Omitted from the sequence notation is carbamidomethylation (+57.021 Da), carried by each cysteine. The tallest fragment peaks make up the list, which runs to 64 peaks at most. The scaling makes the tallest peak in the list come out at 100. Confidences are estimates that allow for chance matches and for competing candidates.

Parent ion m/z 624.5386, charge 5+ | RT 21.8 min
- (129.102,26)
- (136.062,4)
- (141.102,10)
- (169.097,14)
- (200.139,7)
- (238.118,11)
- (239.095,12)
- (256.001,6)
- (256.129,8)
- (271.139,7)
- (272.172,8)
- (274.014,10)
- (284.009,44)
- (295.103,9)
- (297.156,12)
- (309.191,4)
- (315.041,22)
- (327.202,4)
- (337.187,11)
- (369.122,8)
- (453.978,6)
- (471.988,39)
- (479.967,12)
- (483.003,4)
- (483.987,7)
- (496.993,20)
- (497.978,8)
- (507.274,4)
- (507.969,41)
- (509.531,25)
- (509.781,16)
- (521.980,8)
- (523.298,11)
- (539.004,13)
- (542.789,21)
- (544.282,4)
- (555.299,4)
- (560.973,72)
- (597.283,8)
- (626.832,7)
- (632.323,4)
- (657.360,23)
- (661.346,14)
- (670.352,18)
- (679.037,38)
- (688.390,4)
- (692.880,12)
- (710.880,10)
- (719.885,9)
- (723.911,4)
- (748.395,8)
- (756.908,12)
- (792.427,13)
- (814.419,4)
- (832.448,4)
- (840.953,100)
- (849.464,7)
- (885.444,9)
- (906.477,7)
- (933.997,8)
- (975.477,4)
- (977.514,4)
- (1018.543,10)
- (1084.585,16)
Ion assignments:
- y16++, 840.953
- y16+++, 560.973
- y20+++, 679.037
- y12++, 657.360
- b11++, 542.789
- b14++, 670.352
- int(AP), 169.097
- b14-H2O++, 661.346
- y15++, 792.427
- y14++, 756.908
- y13++, 692.880
- b3-H2O, 297.156
- int(PAS-H2O), 238.118
- b15-H2O++, 710.880
- int(AP-CO), 141.102
- b15++, 719.885
- y18++, 933.997
- int(PAS), 256.129
- y14-NH3++, 748.395
- b2, 200.139
- int(AQA), 271.139
- b13++, 626.832
- b10++, 507.274
- y6, 632.323
- int(PTK-H2O), 309.191
- y16-NH3++, 832.448
- int(PTK), 327.202
Ranking: {"AKDQTKAQAAAPASVPAQAPKRTQAPTKASE": 0.90}
Modified residues: none
Calculated monoisotopic mass: 3117.6531 Da
Matched intensity: 50%
Bonds covered: 11 of 30
Protein's organism: Homo sapiens
Measured neutral mass: 3117.657 Da

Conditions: Species of origin: Homo sapiens. Fragmentation used: HCD.